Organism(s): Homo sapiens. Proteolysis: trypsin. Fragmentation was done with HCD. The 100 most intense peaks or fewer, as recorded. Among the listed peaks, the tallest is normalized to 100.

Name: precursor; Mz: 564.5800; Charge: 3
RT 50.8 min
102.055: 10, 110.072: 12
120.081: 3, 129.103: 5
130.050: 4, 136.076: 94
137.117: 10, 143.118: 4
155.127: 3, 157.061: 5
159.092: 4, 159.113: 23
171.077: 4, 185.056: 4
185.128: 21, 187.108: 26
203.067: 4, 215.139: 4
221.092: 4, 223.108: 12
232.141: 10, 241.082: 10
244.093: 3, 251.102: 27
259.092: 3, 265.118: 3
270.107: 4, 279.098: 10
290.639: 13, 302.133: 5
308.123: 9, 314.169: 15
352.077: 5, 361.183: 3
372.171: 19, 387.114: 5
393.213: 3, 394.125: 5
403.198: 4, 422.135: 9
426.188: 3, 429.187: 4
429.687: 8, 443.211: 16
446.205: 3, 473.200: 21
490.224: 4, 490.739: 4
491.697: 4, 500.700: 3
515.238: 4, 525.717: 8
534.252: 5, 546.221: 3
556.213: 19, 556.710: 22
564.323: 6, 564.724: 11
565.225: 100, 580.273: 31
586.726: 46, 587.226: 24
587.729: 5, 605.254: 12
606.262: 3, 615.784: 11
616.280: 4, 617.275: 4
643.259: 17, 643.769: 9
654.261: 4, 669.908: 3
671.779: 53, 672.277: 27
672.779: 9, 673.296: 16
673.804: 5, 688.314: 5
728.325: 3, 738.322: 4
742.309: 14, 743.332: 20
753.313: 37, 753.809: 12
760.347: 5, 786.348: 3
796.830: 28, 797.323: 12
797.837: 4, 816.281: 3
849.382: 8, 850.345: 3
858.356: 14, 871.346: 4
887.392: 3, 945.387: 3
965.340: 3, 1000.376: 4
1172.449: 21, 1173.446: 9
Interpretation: VSYGIGDEEHDQ(+0.98)EGR (confident, 99%)
Calculated mass: 1690.7071 Da
Mass error: +6.6 ppm
Intensity explained: 51%
Backbone bonds with an ion: 12 of 14
Order taken from the database: G6-D7, G14-R15
Matched peaks: 102.055: imm(E), 110.072: imm(H), 136.076: imm(Y), 159.113: a2, 187.108: b2, 221.092: int(YG), 223.108: int(SY-CO), 232.141: y2, 241.082: int(EE-H2O), 251.102: int(SY), 259.092: int(EE), 308.123: int(SYG), 361.183: y3, 473.200: y4-NH3, 490.224: y4, 491.697: y8-H2O++, 500.700: y8++, 586.726: y10++, 587.226: y10++ isotope, 587.729: y10++ 2nd isotope, 605.254: y5, 606.262: y5 isotope, 643.259: y11++, 671.779: y12++, 672.277: y12++ isotope, 672.779: y12++ 2nd isotope, 742.309: y6, 753.313: y13++, 753.809: y13++ isotope, 796.830: y14++, 871.346: y7, 1172.449: y10, 1173.446: y10 isotope